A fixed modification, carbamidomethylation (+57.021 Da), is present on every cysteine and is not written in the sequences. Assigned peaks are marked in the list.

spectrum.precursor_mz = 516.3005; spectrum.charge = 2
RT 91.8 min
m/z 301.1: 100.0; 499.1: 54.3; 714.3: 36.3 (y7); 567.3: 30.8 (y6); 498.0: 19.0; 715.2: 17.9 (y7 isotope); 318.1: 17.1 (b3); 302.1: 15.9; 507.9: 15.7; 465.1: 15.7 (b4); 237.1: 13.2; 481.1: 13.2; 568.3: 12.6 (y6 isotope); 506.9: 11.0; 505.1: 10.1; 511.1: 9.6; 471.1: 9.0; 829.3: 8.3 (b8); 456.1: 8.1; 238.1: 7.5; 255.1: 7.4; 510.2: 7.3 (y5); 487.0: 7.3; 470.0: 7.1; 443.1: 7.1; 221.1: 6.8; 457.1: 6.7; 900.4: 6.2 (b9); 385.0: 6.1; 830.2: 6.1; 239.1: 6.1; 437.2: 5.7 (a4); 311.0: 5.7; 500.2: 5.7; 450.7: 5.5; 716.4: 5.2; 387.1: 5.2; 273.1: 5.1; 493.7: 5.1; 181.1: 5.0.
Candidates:
* GFLFGPPIAL (prob. 50%)
* GFIFGPPIAL (prob. 50%)

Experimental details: Protease used: trypsin. Tandem mass spectra were obtained by CID. Fragment m/z values are accurate only to about 0.5.